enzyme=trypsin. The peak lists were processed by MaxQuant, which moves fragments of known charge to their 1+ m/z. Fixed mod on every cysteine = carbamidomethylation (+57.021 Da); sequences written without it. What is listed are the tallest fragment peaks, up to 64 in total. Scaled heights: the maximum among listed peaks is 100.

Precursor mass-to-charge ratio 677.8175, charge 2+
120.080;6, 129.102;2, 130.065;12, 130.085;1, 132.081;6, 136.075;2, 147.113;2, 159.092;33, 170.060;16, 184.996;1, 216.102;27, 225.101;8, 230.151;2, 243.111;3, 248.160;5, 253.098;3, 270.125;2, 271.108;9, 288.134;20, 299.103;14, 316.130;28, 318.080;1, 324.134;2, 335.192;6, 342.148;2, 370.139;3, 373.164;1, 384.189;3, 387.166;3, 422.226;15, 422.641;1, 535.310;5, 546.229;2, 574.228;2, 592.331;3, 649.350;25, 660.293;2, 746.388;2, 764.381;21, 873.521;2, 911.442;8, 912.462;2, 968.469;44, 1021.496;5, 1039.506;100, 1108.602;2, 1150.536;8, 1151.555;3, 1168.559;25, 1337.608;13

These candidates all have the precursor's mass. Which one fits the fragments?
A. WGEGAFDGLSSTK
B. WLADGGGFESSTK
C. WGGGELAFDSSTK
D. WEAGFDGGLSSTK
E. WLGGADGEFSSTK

D fits best. Matched b and y fragment ions: 7 for A, 5 for B, 5 for C, 14 for D and 5 for E.

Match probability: 99%
Identified fragments:
147.113  y1
248.160  y2
335.192  y3
422.226  y4
535.310  y5
592.331  y6
649.350  y7
764.381  y8
911.442  y9
968.469  y10
1039.506  y11
1168.559  y12
316.130  b2
387.166  b3
129.102  y1-H2O
130.085  y1-NH3
230.151  y2-H2O
1021.496  y11-H2O
1150.536  y12-H2O
288.134  a2
120.080  imm. F
159.092  imm. W